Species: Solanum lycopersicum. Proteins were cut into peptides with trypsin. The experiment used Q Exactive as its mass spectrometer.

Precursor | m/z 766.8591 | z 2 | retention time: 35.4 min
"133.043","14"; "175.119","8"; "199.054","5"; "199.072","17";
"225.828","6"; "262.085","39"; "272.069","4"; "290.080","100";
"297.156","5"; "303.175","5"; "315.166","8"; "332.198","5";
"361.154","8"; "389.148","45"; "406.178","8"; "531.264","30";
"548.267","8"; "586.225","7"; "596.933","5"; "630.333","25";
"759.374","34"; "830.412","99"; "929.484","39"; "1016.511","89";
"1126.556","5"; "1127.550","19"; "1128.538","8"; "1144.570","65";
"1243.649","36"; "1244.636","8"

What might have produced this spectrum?
1. C[Carbamidomethyl]EVQSVAEVNNQR - 99%

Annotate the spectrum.
133.04  a1
175.12  y1
262.09  a2
272.07  b2-H2O
290.08  b2
297.16  int. VQS-H2O
303.18  y2
315.17  int. VQS
361.15  a3
389.15  b3
531.26  y4
586.23  b5-H2O
630.33  y5
759.37  y6
830.41  y7
929.48  y8
1016.51  y9
1126.56  y10-H2O
1127.55  y10-NH3
1144.57  y10
1243.65  y11

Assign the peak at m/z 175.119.
The m/z 175.119 peak is y1, meaning the last residue (R), charge 1+.

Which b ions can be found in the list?
b2 and b3.

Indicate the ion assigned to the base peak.
The ion observed at m/z 290.080 is b2. It represents the first 2 residues (CE), charge 1+.

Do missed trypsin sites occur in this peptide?
Missed cleavages: none.